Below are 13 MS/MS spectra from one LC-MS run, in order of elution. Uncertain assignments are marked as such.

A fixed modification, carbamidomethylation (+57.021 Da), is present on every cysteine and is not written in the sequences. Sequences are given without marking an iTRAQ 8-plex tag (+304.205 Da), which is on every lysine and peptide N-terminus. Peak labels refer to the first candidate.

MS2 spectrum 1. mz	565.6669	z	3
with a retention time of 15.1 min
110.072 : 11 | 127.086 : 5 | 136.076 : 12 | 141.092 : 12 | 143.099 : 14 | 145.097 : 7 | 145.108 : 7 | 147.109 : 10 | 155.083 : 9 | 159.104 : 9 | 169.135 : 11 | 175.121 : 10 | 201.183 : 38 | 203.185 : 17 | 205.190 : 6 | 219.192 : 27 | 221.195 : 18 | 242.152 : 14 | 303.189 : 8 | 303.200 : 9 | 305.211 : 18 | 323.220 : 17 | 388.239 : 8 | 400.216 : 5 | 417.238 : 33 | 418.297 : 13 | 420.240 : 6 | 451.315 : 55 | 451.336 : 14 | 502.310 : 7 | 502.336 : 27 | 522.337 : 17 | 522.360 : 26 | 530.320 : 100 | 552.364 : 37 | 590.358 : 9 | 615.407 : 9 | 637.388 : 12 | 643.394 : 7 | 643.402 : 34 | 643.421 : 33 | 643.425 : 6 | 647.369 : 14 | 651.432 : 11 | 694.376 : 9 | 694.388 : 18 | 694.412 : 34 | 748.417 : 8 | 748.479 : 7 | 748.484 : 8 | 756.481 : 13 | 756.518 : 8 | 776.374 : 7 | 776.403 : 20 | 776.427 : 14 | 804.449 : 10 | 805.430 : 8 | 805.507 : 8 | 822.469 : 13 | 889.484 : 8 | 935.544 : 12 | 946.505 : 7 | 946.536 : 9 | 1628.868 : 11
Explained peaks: {"305.211": "whole tag", "418.297": "b1", "451.315": "y1", "552.364": "y2", "647.369": "b4", "651.432": "y3", "748.484": "y4", "776.403": "b5", "805.507": "y5", "889.484": "b6", "946.505": "b7"}
Leading candidate: IGDGEIGPVTK picked at isotope +1
Reliability: 99%

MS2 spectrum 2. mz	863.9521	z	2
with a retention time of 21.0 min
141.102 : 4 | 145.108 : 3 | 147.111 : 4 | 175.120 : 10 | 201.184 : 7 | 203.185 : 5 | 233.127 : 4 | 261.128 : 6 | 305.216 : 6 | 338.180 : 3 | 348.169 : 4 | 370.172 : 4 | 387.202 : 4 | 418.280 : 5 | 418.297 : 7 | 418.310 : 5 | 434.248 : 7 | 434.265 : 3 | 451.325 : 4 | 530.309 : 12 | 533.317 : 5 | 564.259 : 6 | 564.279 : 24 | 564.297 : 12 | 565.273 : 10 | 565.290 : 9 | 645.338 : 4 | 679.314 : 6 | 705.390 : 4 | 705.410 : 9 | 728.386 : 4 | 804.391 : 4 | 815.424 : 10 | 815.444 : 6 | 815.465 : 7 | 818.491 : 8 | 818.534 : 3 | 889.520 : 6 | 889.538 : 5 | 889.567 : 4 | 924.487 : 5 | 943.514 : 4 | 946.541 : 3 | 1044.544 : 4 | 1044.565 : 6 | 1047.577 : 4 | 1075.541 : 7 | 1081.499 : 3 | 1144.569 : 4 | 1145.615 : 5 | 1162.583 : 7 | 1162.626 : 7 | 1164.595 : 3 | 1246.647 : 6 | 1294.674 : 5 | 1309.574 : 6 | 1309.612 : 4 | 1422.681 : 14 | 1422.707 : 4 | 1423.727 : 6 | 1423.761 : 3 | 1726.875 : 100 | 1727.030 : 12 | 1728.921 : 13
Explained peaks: {"175.120": "y1", "370.172": "y3-NH3", "387.202": "y3", "434.248": "b1", "533.317": "b2", "924.487": "b5", "1081.499": "y9", "1144.569": "b7", "1726.875": "p"}
Leading candidate: EVIYDYGPVPN(deam)R
Reliability: 65%

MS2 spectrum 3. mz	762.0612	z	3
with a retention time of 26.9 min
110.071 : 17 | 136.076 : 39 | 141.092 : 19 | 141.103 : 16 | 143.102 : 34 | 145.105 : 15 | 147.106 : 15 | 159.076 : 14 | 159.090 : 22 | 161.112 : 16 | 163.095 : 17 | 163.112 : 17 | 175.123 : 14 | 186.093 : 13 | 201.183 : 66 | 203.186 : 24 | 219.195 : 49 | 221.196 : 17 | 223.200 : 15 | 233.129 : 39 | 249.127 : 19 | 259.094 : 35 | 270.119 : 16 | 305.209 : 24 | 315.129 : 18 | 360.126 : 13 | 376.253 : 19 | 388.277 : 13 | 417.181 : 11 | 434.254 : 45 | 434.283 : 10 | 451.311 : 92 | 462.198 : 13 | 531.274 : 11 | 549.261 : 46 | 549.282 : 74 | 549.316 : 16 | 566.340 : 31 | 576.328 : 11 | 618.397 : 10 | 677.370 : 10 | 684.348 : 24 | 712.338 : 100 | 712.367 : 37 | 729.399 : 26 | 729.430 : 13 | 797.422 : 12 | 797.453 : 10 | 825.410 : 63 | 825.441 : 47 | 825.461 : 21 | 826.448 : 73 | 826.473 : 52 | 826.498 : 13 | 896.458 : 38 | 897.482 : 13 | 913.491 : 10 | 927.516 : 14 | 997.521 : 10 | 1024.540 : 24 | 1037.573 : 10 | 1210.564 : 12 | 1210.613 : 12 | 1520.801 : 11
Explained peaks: {"136.076": "imm Y", "315.129": "int. AQN(deam)", "434.254": "b1", "451.311": "y1", "462.198": "int. QN(deam)AF", "531.274": "b2-H2O", "549.282": "b2", "549.316": "y2-NH3", "566.340": "y2", "684.348": "a3", "712.338": "b3", "729.399": "y3", "825.441": "b4", "826.473": "y4", "896.458": "b5", "927.516": "y5", "1024.540": "b6", "1210.613": "b8"}
Leading candidate: EDYLAQN(deam)AFTPYDK
Reliability: 60%
Not ruled out: EDYLAQNAFTPYDK picked at isotope +1 (35%)
A deamidated peptide is hard to tell from a heavier isotope of the unmodified one.
Species: Arachis hypogaea

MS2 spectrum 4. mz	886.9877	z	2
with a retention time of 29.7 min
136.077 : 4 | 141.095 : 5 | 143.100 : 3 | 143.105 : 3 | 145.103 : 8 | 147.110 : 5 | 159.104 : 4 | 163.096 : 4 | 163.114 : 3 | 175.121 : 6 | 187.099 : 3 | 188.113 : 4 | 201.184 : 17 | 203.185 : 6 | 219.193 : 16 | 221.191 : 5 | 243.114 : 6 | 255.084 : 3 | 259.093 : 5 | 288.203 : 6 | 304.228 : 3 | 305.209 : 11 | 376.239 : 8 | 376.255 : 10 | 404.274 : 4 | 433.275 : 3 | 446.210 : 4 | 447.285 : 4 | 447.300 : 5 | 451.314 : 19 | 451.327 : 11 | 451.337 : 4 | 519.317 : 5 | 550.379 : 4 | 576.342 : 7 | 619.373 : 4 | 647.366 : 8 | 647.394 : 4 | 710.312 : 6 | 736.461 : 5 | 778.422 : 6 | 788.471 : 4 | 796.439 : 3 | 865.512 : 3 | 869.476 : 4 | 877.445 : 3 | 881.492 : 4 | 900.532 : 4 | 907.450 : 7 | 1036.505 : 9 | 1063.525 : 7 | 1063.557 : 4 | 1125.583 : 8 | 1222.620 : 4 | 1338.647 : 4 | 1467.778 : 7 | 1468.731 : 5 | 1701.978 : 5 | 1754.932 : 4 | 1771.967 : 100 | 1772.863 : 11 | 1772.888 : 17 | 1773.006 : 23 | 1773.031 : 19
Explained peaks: {"376.255": "b1", "447.285": "b2", "451.314": "y1", "550.379": "y2", "619.373": "a4", "647.366": "b4", "736.461": "y3", "778.422": "b5", "865.512": "y4", "907.450": "b6", "1036.505": "b7", "1125.583": "y6"}
Leading candidate: AAEAMEEWVK picked at isotope +1
Reliability: 99%
Species: Arachis hypogaea

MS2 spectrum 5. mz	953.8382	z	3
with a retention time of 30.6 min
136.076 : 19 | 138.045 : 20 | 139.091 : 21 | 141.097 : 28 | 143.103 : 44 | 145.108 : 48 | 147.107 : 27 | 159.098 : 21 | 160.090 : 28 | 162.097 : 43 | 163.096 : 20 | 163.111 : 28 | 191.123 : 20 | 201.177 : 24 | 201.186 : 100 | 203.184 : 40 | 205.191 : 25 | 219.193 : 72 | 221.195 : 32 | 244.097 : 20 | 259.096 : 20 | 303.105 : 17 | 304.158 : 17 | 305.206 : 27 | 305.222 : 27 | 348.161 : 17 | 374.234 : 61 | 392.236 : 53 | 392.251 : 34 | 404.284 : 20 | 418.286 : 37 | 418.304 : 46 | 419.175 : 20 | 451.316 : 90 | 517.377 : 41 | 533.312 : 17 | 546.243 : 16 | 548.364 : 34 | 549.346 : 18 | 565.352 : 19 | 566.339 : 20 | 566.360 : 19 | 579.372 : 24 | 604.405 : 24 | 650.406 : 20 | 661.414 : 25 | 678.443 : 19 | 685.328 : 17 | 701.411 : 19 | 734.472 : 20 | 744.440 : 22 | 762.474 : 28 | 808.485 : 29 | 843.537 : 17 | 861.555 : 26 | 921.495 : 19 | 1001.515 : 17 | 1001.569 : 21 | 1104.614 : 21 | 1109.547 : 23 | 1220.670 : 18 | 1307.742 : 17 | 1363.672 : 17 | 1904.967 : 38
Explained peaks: {"418.304": "b1", "451.316": "y1", "565.352": "y2", "566.360": "y2 13C", "604.405": "b3", "661.414": "b4", "678.443": "y3", "734.472": "a5", "762.474": "b5", "843.537": "b6-H2O", "1104.614": "b8"}
Leading candidate: IVSGTVDQSDGAFLDENQLNK picked at isotope +1
Reliability: 60%
Not ruled out: IVSGTVDQSDGAFLDEN(deam)QLNK (15%); IVSGTVDQSDGAFLDENQ(deam)LNK (5%)
A deamidated peptide is hard to tell from a heavier isotope of the unmodified one.

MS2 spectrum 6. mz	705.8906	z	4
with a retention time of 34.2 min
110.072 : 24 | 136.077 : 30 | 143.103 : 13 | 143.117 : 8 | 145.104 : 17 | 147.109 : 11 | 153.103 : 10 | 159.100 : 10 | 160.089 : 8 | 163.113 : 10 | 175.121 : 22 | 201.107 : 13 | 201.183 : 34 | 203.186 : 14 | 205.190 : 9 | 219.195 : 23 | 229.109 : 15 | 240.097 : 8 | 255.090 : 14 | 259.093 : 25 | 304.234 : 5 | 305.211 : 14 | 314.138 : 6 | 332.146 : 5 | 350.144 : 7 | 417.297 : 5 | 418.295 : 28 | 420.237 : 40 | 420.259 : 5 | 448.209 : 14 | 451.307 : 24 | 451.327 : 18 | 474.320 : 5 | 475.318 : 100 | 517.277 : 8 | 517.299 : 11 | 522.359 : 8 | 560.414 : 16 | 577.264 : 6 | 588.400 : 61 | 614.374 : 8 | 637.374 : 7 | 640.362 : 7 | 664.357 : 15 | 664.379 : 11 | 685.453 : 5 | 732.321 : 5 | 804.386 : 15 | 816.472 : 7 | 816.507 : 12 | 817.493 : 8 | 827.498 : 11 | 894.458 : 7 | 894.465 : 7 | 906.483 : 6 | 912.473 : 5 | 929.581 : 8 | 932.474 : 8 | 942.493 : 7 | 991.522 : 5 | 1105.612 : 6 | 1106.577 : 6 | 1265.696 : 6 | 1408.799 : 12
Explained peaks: {"110.072": "imm H", "136.077": "imm Y", "305.211": "whole tag", "332.146": "int. HGH", "418.295": "b1", "451.327": "y1", "475.318": "b2", "560.414": "a3", "588.400": "b3", "614.374": "y2", "685.453": "b4", "816.507": "b5", "827.498": "y4", "929.581": "b6"}
Leading candidate: LGIPMIYGIDAVHGHN(deam)NVYK
Reliability: 50%
Not ruled out: LGIPMIYGIDAVHGHNNVYK picked at isotope +1 (25%)
A deamidated peptide is hard to tell from a heavier isotope of the unmodified one.

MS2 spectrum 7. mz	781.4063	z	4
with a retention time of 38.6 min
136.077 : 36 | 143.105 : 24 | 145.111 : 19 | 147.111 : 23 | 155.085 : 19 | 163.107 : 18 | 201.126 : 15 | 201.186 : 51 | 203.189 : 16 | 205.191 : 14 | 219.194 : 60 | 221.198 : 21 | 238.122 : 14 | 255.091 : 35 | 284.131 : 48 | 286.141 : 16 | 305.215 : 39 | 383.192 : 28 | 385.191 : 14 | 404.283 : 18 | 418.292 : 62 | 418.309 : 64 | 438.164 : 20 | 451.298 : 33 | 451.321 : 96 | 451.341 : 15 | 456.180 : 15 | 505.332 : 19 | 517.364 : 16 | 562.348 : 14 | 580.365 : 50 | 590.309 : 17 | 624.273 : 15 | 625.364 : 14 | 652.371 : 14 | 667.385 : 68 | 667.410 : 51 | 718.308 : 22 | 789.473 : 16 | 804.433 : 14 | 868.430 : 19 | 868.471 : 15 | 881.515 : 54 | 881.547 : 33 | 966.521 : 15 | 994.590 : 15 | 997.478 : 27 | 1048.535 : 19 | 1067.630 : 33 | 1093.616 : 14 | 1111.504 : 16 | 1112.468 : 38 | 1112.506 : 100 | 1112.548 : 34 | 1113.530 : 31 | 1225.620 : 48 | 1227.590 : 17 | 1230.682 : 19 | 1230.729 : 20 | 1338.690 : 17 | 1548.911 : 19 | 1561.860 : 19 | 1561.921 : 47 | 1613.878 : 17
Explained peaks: {"136.077": "imm Y", "286.141": "int. LN(deam)G", "305.215": "whole tag", "383.192": "int. LN(deam)GP", "418.292": "b1", "451.321": "y1", "505.332": "b2", "562.348": "y2-H2O", "580.365": "y2", "652.371": "b3", "667.385": "y3", "868.430": "b5", "881.515": "y5", "997.478": "b6", "1067.630": "y7", "1112.506": "b7", "1227.590": "y20-NH3²⁺", "1230.682": "y8", "1338.690": "b9"}
Leading candidate: ISM(ox)SEEDLLN(deam)GPGEVYSVTLSEK
Reliability: 75%
Not ruled out: ISM(ox)SEEDLLNGPGEVYSVTLSEK picked at isotope +1 (15%)
A deamidated peptide is hard to tell from a heavier isotope of the unmodified one.

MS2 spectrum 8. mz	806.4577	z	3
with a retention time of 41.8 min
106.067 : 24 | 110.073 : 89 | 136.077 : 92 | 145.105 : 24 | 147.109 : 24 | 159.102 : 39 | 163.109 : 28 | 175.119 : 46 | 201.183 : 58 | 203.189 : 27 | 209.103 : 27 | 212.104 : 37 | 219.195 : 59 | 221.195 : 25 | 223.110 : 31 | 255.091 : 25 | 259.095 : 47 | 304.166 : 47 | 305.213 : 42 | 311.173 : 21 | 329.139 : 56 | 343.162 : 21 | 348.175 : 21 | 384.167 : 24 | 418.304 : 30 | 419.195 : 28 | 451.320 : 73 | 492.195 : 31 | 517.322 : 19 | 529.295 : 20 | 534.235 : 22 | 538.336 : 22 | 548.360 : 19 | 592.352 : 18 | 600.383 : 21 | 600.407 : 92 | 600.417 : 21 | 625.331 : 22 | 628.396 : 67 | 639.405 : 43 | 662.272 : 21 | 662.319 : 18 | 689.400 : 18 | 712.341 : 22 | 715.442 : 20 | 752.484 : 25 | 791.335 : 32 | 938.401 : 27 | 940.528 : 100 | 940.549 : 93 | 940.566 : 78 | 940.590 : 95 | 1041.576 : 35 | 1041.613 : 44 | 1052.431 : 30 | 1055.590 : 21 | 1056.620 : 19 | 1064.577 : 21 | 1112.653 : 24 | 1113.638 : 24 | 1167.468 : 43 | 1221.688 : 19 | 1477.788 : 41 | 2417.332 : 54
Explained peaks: {"110.073": "imm H", "175.119": "y1", "305.213": "whole tag", "600.407": "a3", "628.396": "b3", "940.566": "y8", "1041.576": "b7", "1055.590": "y9", "1477.788": "b11", "2417.332": "p"}
Leading candidate: N(-nh3)LILQGDAHIDPNVLQLTR
Reliability: 40%

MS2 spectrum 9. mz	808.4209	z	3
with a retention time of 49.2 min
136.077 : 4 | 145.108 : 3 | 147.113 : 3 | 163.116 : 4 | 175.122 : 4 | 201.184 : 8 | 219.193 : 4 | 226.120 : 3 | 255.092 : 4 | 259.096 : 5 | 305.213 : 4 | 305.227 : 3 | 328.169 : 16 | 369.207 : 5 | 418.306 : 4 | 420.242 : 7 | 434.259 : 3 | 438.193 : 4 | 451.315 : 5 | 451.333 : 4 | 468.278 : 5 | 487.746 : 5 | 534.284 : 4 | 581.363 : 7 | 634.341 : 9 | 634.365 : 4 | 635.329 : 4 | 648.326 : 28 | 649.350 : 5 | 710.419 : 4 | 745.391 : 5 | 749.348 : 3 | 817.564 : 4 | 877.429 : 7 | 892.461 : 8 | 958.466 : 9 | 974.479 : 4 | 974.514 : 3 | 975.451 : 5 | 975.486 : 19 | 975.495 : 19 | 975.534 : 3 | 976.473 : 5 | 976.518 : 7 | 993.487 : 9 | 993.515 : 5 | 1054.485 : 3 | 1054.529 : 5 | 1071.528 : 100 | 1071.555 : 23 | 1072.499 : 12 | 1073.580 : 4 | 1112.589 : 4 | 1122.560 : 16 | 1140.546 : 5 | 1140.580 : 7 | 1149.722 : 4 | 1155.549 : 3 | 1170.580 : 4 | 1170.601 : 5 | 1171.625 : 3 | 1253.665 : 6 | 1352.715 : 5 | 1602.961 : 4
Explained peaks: {"175.122": "y1", "226.120": "int. PQ", "305.213": "whole tag", "420.242": "b1", "487.746": "y8²⁺", "534.284": "b2", "634.341": "y5", "648.326": "b3", "745.391": "b4", "749.348": "y6", "877.429": "y7", "892.461": "b5", "974.479": "y8", "975.486": "b6-H2O", "976.473": "b6-NH3", "993.487": "b6", "993.515": "y17-H2O²⁺", "1054.485": "y9-NH3", "1071.528": "y9", "1122.560": "b7-H2O", "1140.546": "b7", "1170.601": "y10", "1253.665": "b8", "1352.715": "b9"}
Leading candidate: N(deam)NNPFTFLVPPQDSQMIR
Reliability: 95%
Precursor mass error: +6.2 ppm

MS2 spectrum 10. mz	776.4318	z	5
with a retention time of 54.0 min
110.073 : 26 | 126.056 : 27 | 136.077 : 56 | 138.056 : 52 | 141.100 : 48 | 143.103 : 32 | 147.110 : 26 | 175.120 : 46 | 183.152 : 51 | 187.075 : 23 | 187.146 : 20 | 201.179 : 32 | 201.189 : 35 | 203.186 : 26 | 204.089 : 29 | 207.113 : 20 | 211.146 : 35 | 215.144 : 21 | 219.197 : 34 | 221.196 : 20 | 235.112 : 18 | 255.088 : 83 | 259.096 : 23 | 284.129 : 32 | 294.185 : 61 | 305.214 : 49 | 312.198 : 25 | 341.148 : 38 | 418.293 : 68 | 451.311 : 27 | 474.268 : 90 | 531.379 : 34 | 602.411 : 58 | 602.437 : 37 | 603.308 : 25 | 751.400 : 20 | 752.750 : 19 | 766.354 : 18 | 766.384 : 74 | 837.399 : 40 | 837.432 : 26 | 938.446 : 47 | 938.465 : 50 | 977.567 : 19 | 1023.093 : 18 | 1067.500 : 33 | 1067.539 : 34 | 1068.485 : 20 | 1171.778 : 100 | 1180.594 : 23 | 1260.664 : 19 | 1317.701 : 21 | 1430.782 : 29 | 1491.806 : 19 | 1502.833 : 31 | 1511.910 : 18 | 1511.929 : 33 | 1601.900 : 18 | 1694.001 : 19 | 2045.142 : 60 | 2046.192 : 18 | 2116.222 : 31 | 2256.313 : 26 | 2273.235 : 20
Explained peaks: {"110.073": "imm H", "136.077": "imm Y", "175.120": "y1", "211.146": "int. LP", "305.214": "whole tag", "341.148": "int. PQN(deam)", "418.293": "b1", "474.268": "y4", "531.379": "b2", "602.411": "b3", "603.308": "y5", "766.384": "y6", "837.399": "y7", "837.432": "y15-H2O²⁺", "938.465": "y8", "1023.093": "b13²⁺", "1067.500": "y9", "1171.778": "b5", "1180.594": "y10", "1511.910": "b8", "1694.001": "b10-H2O", "2045.142": "b13", "2116.222": "b14"}
Leading candidate: LLAHKPQN(deam)LSFGEAASLPLTIETAYEGLER
Reliability: 80%
Not ruled out: LLAHKPQ(deam)NLSFGEAASLPLTIETAYEGLER (15%)
These differ only in where the modification sits.

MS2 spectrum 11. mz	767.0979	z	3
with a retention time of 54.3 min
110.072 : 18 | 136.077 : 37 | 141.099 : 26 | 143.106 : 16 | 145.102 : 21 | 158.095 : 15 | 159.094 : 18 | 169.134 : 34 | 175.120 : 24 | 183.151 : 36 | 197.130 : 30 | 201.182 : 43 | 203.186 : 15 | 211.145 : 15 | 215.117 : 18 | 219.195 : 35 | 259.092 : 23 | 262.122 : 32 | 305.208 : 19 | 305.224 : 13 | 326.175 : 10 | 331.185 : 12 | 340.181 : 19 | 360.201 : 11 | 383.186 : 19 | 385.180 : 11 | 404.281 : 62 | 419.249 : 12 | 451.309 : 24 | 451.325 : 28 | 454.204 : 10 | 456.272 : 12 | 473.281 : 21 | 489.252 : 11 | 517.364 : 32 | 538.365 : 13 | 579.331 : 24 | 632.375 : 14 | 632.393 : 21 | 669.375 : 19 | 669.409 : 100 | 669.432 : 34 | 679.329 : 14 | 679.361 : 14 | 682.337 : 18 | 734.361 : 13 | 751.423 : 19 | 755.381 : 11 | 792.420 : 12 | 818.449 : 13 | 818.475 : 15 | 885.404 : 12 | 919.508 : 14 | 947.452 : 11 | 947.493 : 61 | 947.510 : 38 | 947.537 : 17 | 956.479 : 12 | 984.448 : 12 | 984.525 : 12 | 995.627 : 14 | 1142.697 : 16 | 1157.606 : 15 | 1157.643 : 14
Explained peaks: {"158.095": "y1-NH3", "175.120": "y1", "215.117": "y2-NH3", "360.201": "y4", "404.281": "b1", "473.281": "y5", "517.364": "b2", "632.393": "b3", "669.409": "y7", "818.449": "b5", "919.508": "a6", "947.493": "b6", "1157.643": "b8"}
Leading candidate: VLN(deam)GEEPIFNIVPVIGAGR
Reliability: 99%
Precursor mass error: -7.5 ppm

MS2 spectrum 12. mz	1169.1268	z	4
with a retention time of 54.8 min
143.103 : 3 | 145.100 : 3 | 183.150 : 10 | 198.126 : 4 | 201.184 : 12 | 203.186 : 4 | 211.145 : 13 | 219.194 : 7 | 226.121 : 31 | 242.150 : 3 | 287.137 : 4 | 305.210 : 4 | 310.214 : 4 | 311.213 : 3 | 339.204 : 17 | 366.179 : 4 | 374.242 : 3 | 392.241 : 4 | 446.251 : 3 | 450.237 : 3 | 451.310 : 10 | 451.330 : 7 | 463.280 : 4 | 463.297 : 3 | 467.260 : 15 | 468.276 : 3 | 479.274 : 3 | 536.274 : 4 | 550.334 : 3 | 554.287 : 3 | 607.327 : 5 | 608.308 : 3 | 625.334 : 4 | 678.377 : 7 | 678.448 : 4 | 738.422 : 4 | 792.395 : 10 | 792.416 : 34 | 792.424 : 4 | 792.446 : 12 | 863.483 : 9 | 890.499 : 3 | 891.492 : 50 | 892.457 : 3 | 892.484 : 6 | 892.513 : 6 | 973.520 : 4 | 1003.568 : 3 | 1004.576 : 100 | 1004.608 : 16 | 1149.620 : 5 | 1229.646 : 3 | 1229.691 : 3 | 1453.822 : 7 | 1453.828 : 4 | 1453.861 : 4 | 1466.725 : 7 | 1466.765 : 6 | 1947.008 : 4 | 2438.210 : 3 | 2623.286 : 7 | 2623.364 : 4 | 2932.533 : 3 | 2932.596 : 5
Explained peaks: {"183.150": "int. IP-CO", "198.126": "int. PQ-CO", "211.145": "int. IP", "226.121": "int. PQ", "242.150": "int. QL", "287.137": "int. ASQ", "310.214": "int. VIP", "311.213": "y3²⁺", "339.204": "int. IPQ", "392.241": "b1", "451.310": "y1", "463.280": "b2", "467.260": "int. PQLQ", "625.334": "int. PQLQSA", "678.377": "b4", "678.448": "y4", "792.416": "b5", "891.492": "b6", "973.520": "y14²⁺", "1004.576": "b7", "1229.691": "b9", "1453.822": "b11-NH3", "1453.828": "y10", "1466.765": "y23²⁺", "2438.210": "y18", "2623.286": "y20", "2932.533": "y23"}
Leading candidate: SASQNVIPQLQSALPLVGQTEFN(deam)TFEDVRDLYEGGIK
Reliability: 75%

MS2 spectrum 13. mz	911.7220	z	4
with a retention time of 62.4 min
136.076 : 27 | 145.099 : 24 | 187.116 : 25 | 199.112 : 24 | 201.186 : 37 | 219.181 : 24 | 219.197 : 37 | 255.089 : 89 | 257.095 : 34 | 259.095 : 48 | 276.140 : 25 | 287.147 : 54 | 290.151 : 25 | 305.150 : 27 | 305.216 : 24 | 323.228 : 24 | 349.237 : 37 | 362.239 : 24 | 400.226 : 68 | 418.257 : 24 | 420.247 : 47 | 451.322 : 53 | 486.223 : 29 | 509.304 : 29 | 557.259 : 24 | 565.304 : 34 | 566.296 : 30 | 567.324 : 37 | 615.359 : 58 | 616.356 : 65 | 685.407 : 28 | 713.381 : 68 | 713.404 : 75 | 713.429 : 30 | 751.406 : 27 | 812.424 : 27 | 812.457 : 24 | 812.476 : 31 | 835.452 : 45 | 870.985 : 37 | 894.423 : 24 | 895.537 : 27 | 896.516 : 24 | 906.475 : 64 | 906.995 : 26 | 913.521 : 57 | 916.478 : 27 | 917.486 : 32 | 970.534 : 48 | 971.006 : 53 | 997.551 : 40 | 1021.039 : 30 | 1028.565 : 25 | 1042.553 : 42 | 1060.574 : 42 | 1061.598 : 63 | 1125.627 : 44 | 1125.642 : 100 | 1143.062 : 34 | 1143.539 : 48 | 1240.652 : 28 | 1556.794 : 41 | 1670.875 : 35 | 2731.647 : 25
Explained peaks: {"305.216": "whole tag", "362.239": "b1", "509.304": "b2", "713.381": "b4", "812.457": "b5", "835.452": "y15²⁺", "906.475": "y17²⁺", "913.521": "b6", "971.006": "y18²⁺", "1042.553": "b7-H2O", "1060.574": "b7", "1125.642": "y10", "1240.652": "y11", "1556.794": "y14"}
Leading candidate: GFGFVTFQTAEDVEAALNAMN(deam)GVEIEGRPLR
Reliability: 80%

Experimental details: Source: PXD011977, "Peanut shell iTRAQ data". The origin of the sample is Arachis hypogaea. Recorded for this sample: run type: fraction series; material: shell; extract: high-pH reversed-phase peptide fraction; itraq channels: mixed treatment conditions. The proteins were cleaved with trypsin. Instrument: TripleTOF 5600.